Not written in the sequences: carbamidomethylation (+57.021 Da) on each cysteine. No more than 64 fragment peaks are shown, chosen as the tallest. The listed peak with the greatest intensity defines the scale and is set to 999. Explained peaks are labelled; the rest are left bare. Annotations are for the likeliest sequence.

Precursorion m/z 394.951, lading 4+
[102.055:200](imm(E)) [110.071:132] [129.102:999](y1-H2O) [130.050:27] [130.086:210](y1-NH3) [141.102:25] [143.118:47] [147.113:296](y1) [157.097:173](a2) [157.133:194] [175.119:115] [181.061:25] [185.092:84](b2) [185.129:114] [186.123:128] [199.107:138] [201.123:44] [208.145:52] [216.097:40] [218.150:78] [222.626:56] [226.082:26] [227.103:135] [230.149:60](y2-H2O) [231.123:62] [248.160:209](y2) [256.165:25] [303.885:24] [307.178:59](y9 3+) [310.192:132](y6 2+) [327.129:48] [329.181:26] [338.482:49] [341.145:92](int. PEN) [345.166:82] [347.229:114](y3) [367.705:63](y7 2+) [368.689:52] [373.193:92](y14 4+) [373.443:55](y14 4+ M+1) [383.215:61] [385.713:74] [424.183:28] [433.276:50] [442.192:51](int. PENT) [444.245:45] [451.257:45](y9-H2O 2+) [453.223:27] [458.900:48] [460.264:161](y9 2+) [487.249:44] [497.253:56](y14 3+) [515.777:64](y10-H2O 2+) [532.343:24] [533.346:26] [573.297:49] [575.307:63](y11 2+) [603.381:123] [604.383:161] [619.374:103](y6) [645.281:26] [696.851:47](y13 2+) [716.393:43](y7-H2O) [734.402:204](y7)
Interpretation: SPENTEGKDGSKVTK
Assignment confidence: very high, 99%
Molecular formula: C64H109N19O27; Share of listed intensity explained: 59%; Cleavages seen: 9 of 14; From protein: High mobility group nucleosome-binding domain-containing protein 3 (HMGN3, Q15651); Species: Homo sapiens; Observed mass: 1575.775 Da

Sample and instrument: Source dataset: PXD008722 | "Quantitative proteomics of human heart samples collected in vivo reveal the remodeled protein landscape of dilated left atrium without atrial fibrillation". The material is from Homo sapiens. Digested with trypsin. Acquired on Q Exactive with HCD.